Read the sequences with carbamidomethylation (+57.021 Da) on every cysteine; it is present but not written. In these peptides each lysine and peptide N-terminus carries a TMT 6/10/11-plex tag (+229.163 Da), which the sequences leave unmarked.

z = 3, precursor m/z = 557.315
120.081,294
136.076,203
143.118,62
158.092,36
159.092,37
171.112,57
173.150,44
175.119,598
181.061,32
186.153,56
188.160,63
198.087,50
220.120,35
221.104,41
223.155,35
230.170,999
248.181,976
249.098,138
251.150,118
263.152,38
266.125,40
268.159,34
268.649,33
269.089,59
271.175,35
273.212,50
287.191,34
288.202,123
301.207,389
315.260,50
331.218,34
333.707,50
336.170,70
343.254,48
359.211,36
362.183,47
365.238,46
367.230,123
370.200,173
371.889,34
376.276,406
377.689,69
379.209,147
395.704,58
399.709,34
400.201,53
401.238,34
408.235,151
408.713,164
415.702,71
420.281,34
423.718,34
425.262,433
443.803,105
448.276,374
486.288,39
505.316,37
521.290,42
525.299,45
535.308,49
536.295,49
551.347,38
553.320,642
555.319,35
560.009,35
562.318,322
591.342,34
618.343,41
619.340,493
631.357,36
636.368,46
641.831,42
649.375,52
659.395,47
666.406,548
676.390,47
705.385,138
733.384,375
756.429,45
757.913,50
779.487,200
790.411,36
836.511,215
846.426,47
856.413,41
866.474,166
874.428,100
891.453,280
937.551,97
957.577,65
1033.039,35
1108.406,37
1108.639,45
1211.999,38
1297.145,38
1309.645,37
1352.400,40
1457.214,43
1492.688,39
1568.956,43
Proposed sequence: AFNGNTGLIQHLR
ID confidence: 99%
Molecular formula: C71[13C]4H121N22[15N]O20
Calculated mass: 1668.9263 Da
Cleavages seen: 12 of 12
Source protein: Zinc finger protein with KRAB and SCAN domains 8 (ZKSCAN8, Q15776)
Protein's organism: Homo sapiens
Neutral mass: 1668.923 Da
Stretches of unproven order: none
Ions assigned:
  230.170 cleaved tag
  553.320 y4
  175.119 y1
  666.406 y5
  619.340 b4
  425.262 y3
  301.207 b1
  733.384 b5
  448.276 b2
  562.318 b3
  120.081 Imm-F
  891.453 b7
  836.511 y7
  779.487 y6
  408.235 y3-NH3
  379.209 IQH internal
  705.385 a5
  288.202 y2
  251.150 HL internal
  874.428 b7-NH3
  937.551 y8
  143.118 GL-CO internal
  171.112 GL internal
  649.375 y5-NH3
  273.212 a1
  333.707 y5²⁺
  536.295 y4-NH3
  535.308 y4-H2O
  266.125 QH internal
  158.092 y1-NH3
  223.155 HL-CO internal
  271.175 y2-NH3
  420.281 a2
  591.342 a4
  268.649 y4-NH3²⁺

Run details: organism=Homo sapiens. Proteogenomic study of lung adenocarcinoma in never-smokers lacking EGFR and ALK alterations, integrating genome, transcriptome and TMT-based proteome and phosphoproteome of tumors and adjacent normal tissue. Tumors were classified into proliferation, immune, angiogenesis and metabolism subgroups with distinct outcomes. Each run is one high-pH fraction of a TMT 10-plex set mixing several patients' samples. Conditions of this sample: material: lung tissue; clinical group: never-smoker lung adenocarcinoma without EGFR or ALK alteration; extract: tryptic peptides, high-pH reversed-phase fraction, global proteome; fraction: 10. The peptides result from digestion with trypsin. MS2 spectra: HCD, acquired on Q Exactive.